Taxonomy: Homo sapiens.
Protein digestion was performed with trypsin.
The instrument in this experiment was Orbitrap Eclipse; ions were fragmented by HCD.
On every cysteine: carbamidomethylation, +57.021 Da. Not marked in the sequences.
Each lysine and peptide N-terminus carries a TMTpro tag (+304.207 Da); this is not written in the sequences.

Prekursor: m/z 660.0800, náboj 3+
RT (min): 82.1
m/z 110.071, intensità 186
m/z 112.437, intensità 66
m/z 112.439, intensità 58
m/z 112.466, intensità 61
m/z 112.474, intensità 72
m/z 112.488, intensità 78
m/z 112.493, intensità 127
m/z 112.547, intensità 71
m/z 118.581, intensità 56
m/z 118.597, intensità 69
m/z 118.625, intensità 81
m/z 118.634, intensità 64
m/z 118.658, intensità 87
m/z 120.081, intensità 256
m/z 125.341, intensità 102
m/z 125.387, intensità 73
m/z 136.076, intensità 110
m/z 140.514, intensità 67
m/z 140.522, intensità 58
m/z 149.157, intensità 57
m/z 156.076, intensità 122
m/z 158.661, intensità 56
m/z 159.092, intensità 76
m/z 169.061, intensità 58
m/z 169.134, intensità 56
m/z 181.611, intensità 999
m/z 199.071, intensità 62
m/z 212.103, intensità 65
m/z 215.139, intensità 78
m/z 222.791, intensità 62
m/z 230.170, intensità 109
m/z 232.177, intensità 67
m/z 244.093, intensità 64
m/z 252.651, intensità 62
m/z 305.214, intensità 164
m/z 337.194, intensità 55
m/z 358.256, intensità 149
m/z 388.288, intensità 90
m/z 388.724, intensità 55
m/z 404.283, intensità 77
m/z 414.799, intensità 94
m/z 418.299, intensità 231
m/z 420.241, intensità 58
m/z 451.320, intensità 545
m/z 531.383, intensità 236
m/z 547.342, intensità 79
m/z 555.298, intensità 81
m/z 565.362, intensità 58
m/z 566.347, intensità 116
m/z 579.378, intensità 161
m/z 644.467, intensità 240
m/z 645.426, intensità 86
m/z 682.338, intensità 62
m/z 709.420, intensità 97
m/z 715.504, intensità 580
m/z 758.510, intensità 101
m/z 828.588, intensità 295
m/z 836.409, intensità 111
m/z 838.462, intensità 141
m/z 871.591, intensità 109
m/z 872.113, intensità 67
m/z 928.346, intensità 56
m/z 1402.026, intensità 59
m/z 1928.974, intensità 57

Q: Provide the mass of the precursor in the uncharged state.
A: Result 1977.218 Da; calc: (m/z − 1.00728) × 3.

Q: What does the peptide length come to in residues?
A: 12 residues long.

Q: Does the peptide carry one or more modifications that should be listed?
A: No modification to report.

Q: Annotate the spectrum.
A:
- whole tag, 305.21
- b1, 418.30
- y1, 451.32
- b2, 531.38
- y2, 579.38
- b3, 644.47
- b4, 715.50
- b5, 828.59

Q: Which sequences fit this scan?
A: LLIALLESNQQK
Probability: 0.99

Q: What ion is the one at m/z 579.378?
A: Ion y2 is the peak at m/z 579.378: the last 2 residues (QK), charge 1+.